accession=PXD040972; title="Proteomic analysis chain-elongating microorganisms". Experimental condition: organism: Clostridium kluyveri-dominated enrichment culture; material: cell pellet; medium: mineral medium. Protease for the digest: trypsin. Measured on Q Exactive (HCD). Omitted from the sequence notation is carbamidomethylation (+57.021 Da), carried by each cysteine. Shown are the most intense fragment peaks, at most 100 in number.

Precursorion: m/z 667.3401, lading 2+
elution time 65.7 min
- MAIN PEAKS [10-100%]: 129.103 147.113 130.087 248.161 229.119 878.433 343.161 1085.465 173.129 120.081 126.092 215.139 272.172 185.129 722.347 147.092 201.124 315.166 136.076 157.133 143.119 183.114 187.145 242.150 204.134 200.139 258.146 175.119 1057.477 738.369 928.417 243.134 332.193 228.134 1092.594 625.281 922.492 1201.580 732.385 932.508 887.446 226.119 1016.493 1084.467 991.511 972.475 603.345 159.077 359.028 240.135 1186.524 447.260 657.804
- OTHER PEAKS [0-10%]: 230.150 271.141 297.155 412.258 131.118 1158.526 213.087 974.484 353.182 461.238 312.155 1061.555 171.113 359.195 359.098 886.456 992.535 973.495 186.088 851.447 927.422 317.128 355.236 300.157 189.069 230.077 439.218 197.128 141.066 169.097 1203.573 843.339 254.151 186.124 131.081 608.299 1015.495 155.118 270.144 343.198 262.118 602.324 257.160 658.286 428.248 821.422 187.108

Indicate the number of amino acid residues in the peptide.
It has 12 residues.

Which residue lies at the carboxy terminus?
K, that is, lysine.

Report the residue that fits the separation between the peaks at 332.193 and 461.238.
The two peaks differ by 129.045; this matches glutamate (E), residue mass 129.043.

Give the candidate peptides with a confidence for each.
LDNLGVNFENAK (0.99)

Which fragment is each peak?
129.103 (y1-H2O), 147.113 (y1), 130.087 (y1-NH3), 229.119 (b2), 878.433 (y8), 343.161 (b3), 120.081 (immonium F), 722.347 (y6), 201.124 (a2), 315.166 (a3), 200.139 (y2-H2O), 332.193 (y3), 991.511 (y9), 271.141 (GVN internal), 974.484 (y9-NH3), 461.238 (y4), 973.495 (y9-H2O), 439.218 (b4-NH3), 1203.573 (y11-NH3), 608.299 (y5), 821.422 (y7)